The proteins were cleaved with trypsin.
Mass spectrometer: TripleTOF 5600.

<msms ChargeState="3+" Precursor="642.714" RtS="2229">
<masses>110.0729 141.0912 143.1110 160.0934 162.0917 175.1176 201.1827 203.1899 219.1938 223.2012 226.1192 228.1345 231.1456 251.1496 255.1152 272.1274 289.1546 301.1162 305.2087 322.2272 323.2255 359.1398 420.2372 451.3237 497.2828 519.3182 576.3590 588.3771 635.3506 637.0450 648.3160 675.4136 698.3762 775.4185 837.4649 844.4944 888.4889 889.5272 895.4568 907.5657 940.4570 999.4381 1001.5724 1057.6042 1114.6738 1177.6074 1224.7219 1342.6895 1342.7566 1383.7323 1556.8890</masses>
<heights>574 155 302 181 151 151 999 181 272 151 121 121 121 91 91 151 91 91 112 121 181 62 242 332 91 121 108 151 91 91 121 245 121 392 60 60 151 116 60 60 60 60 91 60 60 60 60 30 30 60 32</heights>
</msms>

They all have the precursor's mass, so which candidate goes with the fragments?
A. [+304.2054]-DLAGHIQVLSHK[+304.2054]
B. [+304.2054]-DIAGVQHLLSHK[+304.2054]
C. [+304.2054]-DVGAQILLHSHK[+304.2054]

Option C.

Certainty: 90%
Fragment matches: 110.0729 = imm. H, 228.1345 = int(VGA), 420.2372 = b1, 451.3237 = y1, 519.3182 = b2, 576.3590 = y7²⁺, 588.3771 = y2, 637.0450 = p-NH3³⁺, 675.4136 = y3, 775.4185 = b5, 1114.6738 = b8